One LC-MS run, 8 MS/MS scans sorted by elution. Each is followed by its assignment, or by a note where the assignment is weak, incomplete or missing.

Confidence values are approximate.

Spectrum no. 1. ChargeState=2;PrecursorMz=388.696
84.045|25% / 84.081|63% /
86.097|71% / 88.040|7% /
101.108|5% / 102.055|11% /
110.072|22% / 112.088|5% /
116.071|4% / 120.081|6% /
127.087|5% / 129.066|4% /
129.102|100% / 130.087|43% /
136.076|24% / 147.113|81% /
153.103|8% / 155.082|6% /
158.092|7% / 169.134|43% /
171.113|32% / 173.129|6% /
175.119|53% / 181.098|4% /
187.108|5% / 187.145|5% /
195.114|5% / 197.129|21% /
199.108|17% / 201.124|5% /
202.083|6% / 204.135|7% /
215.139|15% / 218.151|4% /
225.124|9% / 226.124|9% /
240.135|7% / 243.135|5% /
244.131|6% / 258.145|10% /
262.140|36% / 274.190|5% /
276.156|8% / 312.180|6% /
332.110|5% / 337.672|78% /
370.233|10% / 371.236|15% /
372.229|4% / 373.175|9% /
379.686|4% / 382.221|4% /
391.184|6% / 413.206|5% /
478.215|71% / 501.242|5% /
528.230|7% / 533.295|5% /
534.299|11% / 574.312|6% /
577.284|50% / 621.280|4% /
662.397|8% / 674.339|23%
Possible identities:
- TPVSEDK as its M+1 isotope 99%
Molecular formula: C32H54N8O14 | Cleavages seen: 6 of 6
Fragment assignments: y1 = 147.113, y2 = 262.140, y3 = 391.184, y4 = 478.215, y5 = 577.284, y6 = 674.339, y6(2+) = 337.672, b2 = 199.108, y1-18 = 129.102, y1-17 = 130.087, y2-18 = 244.131, y3-18 = 373.175, b2-18 = 181.098, a2 = 171.113, parent-17(2+) = 379.686, int(SED) = 332.110, int(PVSE) = 413.206, int(PVSED) = 528.230, imm(E-18) = 84.045, imm(K-17) = 84.081, imm(D) = 88.040, imm(K) = 101.108, imm(E) = 102.055

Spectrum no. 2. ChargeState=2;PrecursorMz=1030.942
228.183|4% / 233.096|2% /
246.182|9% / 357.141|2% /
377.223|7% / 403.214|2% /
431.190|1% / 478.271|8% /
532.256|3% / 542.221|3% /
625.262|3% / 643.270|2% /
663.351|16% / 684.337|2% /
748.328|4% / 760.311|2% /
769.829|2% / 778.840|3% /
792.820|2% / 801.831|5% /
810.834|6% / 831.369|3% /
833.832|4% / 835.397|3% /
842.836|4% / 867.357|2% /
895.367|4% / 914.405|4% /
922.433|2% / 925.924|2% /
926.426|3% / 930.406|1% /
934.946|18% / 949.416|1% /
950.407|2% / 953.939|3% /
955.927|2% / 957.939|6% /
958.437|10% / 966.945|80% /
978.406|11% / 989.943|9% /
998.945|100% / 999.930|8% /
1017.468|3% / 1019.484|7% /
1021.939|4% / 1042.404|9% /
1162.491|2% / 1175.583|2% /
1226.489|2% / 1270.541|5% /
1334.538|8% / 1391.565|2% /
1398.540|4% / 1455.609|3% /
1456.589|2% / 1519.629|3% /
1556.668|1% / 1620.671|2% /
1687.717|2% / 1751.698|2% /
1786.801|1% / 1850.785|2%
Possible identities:
- RVM[Oxidation]ESEMM[Dioxidation]PSGDGQTMVK 45%
- RVM[Oxidation]ESEM[Dioxidation]MPSGDGQTMVK 45%
Fragment assignments under the best match: y2 = 246.182, y3 = 377.223, y4 = 478.271, y6 = 663.351, y8 = 835.397, y9 = 922.433, y10 = 1019.484, b3 = 403.214, b4 = 532.256, b6 = 748.328, b8 = 1042.404, b10 = 1226.489, b12 = 1398.540, b15(2+) = 842.836, b6-64 = 684.337, b8-64 = 978.406, b10-64 = 1162.491, b12-64 = 1334.538, b13-64 = 1391.565, b15-64 = 1620.671, b15-18(2+) = 833.832, b16-64 = 1751.698, b17-64 = 1850.785, a2 = 228.183, parent-64(2+) = 998.945, parent-18(2+) = 1021.939, int(PSGD) = 357.141, int(PSGDGQ) = 542.221

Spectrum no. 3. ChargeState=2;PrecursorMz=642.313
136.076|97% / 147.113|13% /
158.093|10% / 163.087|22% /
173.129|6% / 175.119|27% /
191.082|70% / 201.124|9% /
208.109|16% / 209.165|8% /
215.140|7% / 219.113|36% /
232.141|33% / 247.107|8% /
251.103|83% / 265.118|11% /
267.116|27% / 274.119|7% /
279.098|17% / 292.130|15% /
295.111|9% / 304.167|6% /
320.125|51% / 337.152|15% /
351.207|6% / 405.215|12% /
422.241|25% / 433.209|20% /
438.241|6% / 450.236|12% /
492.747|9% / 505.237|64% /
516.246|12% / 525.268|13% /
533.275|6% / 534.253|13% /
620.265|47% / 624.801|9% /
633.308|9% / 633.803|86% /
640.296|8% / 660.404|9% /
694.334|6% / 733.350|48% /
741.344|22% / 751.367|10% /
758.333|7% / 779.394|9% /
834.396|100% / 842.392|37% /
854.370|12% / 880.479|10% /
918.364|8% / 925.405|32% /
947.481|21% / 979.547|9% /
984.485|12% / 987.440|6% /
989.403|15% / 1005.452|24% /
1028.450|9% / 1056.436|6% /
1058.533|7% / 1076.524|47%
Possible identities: none found

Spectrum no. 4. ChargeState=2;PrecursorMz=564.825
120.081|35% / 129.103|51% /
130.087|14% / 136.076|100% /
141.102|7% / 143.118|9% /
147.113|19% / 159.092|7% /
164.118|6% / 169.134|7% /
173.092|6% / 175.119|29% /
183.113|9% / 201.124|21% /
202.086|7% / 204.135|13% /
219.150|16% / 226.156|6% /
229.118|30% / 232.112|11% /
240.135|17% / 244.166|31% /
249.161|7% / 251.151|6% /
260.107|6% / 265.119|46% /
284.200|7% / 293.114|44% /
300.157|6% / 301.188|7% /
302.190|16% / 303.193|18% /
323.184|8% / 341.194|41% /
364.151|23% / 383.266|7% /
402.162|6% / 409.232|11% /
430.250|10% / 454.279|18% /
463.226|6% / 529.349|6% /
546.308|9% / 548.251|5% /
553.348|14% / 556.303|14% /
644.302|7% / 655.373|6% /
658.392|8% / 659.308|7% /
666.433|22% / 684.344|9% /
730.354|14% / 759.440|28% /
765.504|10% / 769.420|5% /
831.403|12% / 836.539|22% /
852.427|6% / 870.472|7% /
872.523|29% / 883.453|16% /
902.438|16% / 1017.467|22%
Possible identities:
- YEAVIVIH[Carbamidomethyl]K 75%
- none of these 25%
Fragment assignments: y1 = 147.113, y2 = 341.194, y3 = 454.279, y4 = 553.348, y5 = 666.433, y6 = 765.504, y7 = 836.539, b2 = 293.114, b3 = 364.151, b4 = 463.226, y1-18 = 129.103, y1-17 = 130.087, y2-18 = 323.184, a2 = 265.119, int(AVI) = 284.200, int(EAV) = 300.157, int(AVIV) = 383.266, imm(Y) = 136.076

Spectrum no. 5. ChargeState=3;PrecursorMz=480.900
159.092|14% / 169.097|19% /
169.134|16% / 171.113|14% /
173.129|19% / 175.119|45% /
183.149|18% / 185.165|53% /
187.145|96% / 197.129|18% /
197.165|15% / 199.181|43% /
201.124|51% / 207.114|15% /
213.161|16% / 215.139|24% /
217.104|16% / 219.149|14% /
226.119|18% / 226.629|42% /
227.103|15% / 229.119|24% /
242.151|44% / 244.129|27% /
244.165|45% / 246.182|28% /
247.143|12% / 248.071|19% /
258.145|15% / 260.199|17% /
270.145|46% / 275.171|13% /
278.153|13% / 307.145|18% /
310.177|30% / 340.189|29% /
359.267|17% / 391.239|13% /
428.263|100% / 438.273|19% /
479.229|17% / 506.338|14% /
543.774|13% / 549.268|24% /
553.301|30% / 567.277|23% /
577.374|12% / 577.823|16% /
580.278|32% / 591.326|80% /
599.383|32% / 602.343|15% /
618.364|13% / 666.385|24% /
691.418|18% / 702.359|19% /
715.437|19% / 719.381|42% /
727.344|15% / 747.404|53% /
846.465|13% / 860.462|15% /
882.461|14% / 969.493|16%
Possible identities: unknown

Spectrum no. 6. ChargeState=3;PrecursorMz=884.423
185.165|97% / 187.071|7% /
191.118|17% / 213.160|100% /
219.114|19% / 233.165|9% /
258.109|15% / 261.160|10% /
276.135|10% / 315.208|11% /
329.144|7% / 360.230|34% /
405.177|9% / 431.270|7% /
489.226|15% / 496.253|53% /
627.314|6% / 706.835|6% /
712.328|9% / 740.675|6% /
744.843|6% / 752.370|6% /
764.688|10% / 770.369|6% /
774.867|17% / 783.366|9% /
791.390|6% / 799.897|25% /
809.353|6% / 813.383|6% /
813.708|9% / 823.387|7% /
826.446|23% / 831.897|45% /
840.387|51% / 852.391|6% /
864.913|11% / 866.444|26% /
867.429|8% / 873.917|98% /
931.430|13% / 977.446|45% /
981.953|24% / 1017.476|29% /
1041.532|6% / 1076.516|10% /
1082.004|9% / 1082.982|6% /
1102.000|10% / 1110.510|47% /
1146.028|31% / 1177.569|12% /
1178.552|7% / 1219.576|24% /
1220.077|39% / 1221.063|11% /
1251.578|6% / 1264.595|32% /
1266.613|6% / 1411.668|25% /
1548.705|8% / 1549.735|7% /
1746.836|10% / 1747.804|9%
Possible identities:
- VLFAGEATDPTHFSTVHGATDTGYR as its M+1 isotope 99%
Molecular formula: C117H172N32O39 | Cleavages seen: 18 of 24
Fragment assignments: y4 = 496.253, y6 = 712.328, y7 = 783.366, y8 = 840.387, y9 = 977.446, y9(2+) = 489.226, y10 = 1076.516, y11 = 1177.569, y12 = 1264.595, y13 = 1411.668, y14(2+) = 774.867, y16 = 1746.836, y16(2+) = 873.917, y17(2+) = 931.430, y18(2+) = 981.953, y19(2+) = 1017.476, y20(2+) = 1082.004, y21(2+) = 1110.510, y22(2+) = 1146.028, b2 = 213.160, b3 = 360.230, b4 = 431.270, y16-18(2+) = 864.913, y21-17(2+) = 1102.000, a2 = 185.165, int(GE) = 187.071, int(FA-28) = 191.118, int(FA) = 219.114, int(LF-28) = 233.165, int(AGE) = 258.109, int(LF) = 261.160, int(FAG) = 276.135, int(AGEA) = 329.144, int(FAGE) = 405.177

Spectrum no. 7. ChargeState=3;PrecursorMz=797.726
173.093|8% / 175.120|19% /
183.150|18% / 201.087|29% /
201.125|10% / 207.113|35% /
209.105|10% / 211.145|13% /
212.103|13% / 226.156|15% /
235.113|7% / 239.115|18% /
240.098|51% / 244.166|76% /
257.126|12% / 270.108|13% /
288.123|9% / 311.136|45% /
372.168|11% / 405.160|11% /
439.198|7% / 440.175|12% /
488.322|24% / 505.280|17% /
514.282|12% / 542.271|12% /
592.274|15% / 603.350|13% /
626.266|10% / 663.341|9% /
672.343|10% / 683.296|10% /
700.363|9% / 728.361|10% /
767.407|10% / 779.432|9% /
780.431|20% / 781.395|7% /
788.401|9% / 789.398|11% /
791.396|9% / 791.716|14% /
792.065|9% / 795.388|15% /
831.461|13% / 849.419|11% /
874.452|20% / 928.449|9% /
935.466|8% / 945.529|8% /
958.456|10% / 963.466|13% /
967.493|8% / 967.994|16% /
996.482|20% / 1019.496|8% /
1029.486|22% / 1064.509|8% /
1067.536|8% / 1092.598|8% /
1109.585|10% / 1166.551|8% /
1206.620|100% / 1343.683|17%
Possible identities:
- QQAEWGIYAHPIFSQEGGFPK as its M+1 isotope 99%
Molecular formula: C112H156N28O31 | Cleavages seen: 11 of 20
Fragment assignments: y2 = 244.166, y5 = 505.280, y8 = 849.419, y9 = 996.482, y10 = 1109.585, y11 = 1206.620, y12 = 1343.683, y12(2+) = 672.343, y14(2+) = 789.398, y16(2+) = 874.452, y17(2+) = 967.493, y19(2+) = 1067.536, b2 = 257.126, y2-18 = 226.156, y12-18(2+) = 663.341, b2-18 = 239.115, b2-17 = 240.098, b3-17 = 311.136, b4-18 = 439.198, b4-17 = 440.175, b5-17 = 626.266, b7-18 = 795.388, b8-18 = 958.456, b9-18 = 1029.486, b10-18 = 1166.551, b17-17(2+) = 963.466, parent-18(3+) = 791.396, parent-17(3+) = 791.716, int(AE-28) = 173.093, int(PI-28) = 183.150, int(AE) = 201.087, int(AH) = 209.105, int(PI) = 211.145, int(YAH) = 372.168, y17(2+) iso1 = 967.994

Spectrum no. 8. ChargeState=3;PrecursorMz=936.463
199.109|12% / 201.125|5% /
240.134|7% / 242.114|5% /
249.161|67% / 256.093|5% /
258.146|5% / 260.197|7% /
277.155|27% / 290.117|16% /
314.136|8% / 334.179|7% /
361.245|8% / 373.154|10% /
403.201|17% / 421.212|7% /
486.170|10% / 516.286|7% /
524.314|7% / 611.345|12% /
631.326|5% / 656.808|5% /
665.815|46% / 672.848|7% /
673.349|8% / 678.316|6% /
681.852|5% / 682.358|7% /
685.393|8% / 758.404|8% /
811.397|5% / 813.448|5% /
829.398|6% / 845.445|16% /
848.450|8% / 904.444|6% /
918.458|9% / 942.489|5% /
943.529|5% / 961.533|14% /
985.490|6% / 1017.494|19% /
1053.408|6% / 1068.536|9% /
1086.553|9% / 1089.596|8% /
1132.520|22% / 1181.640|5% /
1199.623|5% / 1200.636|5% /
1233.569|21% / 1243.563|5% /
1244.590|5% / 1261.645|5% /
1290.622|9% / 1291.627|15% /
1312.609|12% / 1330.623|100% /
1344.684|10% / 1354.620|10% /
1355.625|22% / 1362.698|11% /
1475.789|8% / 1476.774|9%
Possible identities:
- YLGSLADKIQGDTIPTDGDSFSYTLK as its M+2 isotope 90%
Molecular formula: C125H193N29O44 | Cleavages seen: 18 of 25
Fragment assignments: y2 = 260.197, y3 = 361.245, y4 = 524.314, y5 = 611.345, y6 = 758.404, y7 = 845.445, y9 = 1017.494, y10 = 1132.520, y11 = 1233.569, y12 = 1330.623, y12(2+) = 665.815, b2 = 277.155, b3 = 334.179, b4 = 421.212, b8 = 848.450, b9 = 961.533, b10 = 1089.596, b12 = 1261.645, b12(2+) = 631.326, b13 = 1362.698, b13(2+) = 681.852, b14 = 1475.789, y12-18 = 1312.609, y12-18(2+) = 656.808, b4-18 = 403.201, b5-18 = 516.286, b9-18 = 943.529, b13-18 = 1344.684, b13-18(2+) = 672.848, b13-17(2+) = 673.349, a2 = 249.161, int(PT) = 199.109, int(SL) = 201.125, int(LGS-18) = 240.134, int(LGS) = 258.146, int(PTD) = 314.136, b13(2+) iso1 = 682.358

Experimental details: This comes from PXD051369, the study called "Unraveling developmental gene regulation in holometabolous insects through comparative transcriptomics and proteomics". The material is from Bombyx mori. Recorded for this sample: material: whole animal; time: pupa, day 3 post-pupation; stage: pupa. The sample was digested using trypsin. Note that the data were acquired on Orbitrap Exploris 480 with HCD fragmentation.